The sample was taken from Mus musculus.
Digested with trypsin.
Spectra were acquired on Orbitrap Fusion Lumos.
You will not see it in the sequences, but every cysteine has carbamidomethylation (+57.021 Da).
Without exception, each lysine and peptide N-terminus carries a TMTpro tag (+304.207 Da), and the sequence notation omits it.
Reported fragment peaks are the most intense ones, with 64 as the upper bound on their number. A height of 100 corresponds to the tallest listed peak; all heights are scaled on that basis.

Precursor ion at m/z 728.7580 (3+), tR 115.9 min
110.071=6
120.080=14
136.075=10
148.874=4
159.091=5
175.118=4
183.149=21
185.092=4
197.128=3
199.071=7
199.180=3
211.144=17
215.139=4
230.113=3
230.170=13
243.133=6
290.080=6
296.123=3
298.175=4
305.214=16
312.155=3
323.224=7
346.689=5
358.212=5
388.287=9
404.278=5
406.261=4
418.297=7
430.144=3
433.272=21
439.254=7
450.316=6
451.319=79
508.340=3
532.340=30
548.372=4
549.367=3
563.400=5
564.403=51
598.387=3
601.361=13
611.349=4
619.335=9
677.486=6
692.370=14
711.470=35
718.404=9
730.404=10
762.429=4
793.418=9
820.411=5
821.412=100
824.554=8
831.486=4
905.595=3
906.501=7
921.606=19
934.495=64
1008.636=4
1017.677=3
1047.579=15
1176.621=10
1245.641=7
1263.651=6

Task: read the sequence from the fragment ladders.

At charge 3+, a precursor m/z of 728.7580 gives a neutral mass of 2183.252 Da.

Series: y; read from: C-terminus; start: water plus a proton (19.018):
y1 451.319: +432.301 = K(+304.21)
y2 564.403: +113.084 = L/I
y3 711.470: +147.067 = F
y4 824.554: +113.084 = L/I
y5 921.606: +97.052 = P
y6 1008.636: +87.030 = S
Step from the final y ion to the whole peptide (MH+): 1175.62 = residues not identified by this step

b-ion series, N-terminus onward, starting at 1.007 (a proton):
b1 433.272: +432.265 = Q with the terminal +304.21
b2 532.340: +99.068 = V
b3 692.370: +160.030 = C(+57.02)
b4 821.412: +129.042 = E
b5 934.495: +113.083 = L/I
b6 1047.579: +113.084 = L/I
b7 1176.621: +129.042 = E
b8 1263.651: +87.030 = S

The sequence assigned to this spectrum is QVCEIIESPLFLK, and its computed mass is 2183.252 Da. Note that the steps do not separate L from I.

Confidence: 0.99
Matched peaks:
| m/z | ion |
|---|---|
| 451.319 | y1 |
| 564.403 | y2 |
| 711.470 | y3 |
| 824.554 | y4 |
| 921.606 | y5 |
| 1008.636 | y6 |
| 433.272 | b1 |
| 532.340 | b2 |
| 692.370 | b3 |
| 821.412 | b4 |
| 934.495 | b5 |
| 1047.579 | b6 |
| 1176.621 | b7 |
| 1263.651 | b8 |
| 1245.641 | b8-H2O |
| 793.418 | a4 |
| 906.501 | a5 |
| 183.149 | PL-CO internal |
| 185.092 | SP internal |
| 211.144 | PL internal |
| 215.139 | EI-CO internal |
| 243.133 | EI internal |
| 290.080 | CE internal |
| 298.175 | SPL internal |
| 358.212 | PLF internal |
| 120.080 | F immonium |
| 305.214 | cleaved tag |
Probably mixed in: DAQVLQSFSETLLK (3+), giving b3 619.335, y3 677.486, b4 718.404, b5 831.486